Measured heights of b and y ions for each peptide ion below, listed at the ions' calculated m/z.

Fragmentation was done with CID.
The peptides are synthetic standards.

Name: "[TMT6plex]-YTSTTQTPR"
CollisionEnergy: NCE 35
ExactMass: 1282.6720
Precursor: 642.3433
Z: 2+
data:
  272.17: 0.38  # y2
  373.22: 0.12  # y3
  494.28: 0.50  # b2
  501.28: 0.25  # y4
  581.31: 0.38  # b3
  602.33: 0.50  # y5
  682.36: 0.38  # b4
  703.37: 0.25  # y6
  783.41: 0.62  # b5
  790.41: 0.38  # y7
  911.47: 0.88  # b6
  1012.51: 1.00  # b7
  1109.57: 0.12  # b8

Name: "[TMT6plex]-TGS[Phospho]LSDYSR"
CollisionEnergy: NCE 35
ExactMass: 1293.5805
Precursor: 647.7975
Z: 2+
data:
  262.15: 0.05  # y2
  314.14: 0.03  # y5 2+
  331.22: 0.03  # b1
  370.68: 0.02  # y6 2+
  388.24: 0.04  # b2
  425.21: 1.00  # y3
  454.18: 0.05  # y7 2+
  482.69: 0.40  # y8 2+
  540.24: 0.15  # y4
  555.24: 0.04  # b3
  627.27: 0.21  # y5
  668.32: 0.01  # b4
  740.36: 0.47  # y6
  755.35: 0.03  # b5
  870.38: 0.46  # b6
  907.36: 0.03  # y7
  964.38: 0.01  # y8
  1033.44: 0.05  # b7
  1120.48: 0.02  # b8

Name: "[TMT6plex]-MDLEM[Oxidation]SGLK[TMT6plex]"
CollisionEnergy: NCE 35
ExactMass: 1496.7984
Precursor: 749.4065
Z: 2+
data:
  376.28: 0.05  # y1
  476.24: 0.14  # b2
  718.36: 1.00  # b4
  1022.58: 0.10  # y7

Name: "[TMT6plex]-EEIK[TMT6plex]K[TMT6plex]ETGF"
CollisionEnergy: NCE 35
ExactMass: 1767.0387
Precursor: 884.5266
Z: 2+
data:
  359.21: 0.13  # b1
  479.80: 0.03  # b4 2+
  488.26: 0.28  # b2
  584.36: 0.07  # y6 2+
  601.34: 0.11  # b3
  640.90: 0.27  # y7 2+
  658.43: 0.44  # b5 2+
  705.42: 0.46  # y8 2+
  722.95: 1.00  # b6 2+
  773.48: 0.38  # b7 2+
  801.99: 0.39  # b8 2+
  810.46: 0.94  # y5
  958.60: 0.22  # b4
  1167.71: 0.25  # y6
  1280.80: 0.20  # y7
  1409.84: 0.15  # y8
  1444.90: 0.02  # b6